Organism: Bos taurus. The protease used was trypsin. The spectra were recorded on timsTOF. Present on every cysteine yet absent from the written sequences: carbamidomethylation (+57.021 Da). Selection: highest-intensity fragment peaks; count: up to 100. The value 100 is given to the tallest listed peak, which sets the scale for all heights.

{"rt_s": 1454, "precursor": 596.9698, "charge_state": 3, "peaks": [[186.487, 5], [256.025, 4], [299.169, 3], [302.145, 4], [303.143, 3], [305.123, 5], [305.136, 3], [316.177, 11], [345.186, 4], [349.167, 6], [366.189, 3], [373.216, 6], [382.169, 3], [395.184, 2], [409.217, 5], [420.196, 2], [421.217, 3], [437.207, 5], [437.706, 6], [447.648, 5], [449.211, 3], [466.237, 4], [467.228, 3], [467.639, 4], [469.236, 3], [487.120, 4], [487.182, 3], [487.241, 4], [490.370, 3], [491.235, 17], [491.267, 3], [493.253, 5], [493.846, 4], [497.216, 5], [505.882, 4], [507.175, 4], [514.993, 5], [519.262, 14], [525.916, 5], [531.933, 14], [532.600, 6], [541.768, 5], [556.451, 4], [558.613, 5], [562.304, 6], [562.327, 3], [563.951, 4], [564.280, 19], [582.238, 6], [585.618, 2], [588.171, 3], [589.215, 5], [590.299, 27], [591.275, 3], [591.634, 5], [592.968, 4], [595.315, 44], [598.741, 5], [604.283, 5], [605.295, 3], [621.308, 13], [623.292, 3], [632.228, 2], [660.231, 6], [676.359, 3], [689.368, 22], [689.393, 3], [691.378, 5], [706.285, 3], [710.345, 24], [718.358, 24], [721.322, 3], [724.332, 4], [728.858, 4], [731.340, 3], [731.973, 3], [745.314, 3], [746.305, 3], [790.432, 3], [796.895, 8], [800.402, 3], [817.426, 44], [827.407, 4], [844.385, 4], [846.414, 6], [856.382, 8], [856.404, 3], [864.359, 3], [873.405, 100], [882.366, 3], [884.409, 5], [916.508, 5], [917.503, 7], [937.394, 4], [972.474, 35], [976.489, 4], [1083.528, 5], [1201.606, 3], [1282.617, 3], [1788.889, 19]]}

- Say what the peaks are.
  - 595.315: y_4
- 710.345: y_5 +D
- 873.405: y_6 +Y
- 437.207: y_6^2+
- 972.474: y_7 +V
- 796.895: y_13^2+
- 519.262: b_5
- 590.299: b_6 +A
- 689.368: b_7 +V
- 345.186: b_7^2+
- 817.426: b_8 +Q
- 409.217: b_8^2+
- 916.508: b_9 +V
- 856.382: y_6-NH3
- 541.768: y_8-H2O^2+
- 316.177: b_3-H2O
- 800.402: b_8-NH3
- 491.267: a_5
- 562.304: a_6
- 1788.889: parent
- 299.169: internal AVQ
- 420.196: internal PHNA
- 449.211: internal YRE
- 491.235: internal PHNAA

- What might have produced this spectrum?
  VPHNAAVQVYDYREK
Posterior probability: 99%

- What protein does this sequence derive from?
  Major vault protein (MVP, Q3SYU9), residues 462 to 476.

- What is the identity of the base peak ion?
  The ion y_6 accounts for m/z 873.405: the last 6 residues (YDYREK), charge 1+.

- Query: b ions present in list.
  b5, b6, b7, b8 and b9.

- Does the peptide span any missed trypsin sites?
  The missed-cleavage count is 1, with no cut after R13.